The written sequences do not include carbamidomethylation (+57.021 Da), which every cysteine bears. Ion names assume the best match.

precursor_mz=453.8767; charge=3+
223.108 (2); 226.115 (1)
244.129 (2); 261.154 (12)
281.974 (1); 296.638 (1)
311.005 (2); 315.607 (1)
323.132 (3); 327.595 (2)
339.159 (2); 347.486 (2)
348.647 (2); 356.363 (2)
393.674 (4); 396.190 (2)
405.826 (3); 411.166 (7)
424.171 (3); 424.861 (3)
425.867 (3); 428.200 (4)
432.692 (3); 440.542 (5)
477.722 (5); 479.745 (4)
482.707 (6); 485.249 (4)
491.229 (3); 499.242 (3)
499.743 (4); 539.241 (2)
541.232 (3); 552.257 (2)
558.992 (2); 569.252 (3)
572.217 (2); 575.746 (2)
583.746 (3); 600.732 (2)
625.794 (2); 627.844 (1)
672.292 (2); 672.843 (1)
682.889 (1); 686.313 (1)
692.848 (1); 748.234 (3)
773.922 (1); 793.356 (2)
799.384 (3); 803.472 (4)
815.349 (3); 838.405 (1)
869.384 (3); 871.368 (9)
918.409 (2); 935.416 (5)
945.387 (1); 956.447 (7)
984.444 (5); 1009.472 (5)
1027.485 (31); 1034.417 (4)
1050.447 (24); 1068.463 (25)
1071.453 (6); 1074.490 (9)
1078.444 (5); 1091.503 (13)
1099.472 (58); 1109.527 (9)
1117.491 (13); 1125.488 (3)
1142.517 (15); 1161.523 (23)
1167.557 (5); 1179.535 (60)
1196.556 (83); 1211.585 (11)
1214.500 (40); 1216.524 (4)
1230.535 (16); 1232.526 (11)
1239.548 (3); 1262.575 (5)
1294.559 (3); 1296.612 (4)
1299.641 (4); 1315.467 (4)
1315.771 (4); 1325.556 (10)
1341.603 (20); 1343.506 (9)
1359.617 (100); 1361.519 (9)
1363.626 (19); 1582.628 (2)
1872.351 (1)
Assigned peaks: -
Top hit: unidentified
Neutral mass: 1358.608 Da

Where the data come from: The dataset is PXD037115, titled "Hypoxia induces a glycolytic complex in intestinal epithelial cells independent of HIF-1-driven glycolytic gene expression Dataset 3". Source organism: Homo sapiens. Conditions of this sample: strain: Caco-2; material: cells. Peptides were generated by digestion with trypsin. Instrument = Q Exactive. These are deconvoluted peaks, so an ion of higher charge, the precursor included, can appear at its 1+ m/z.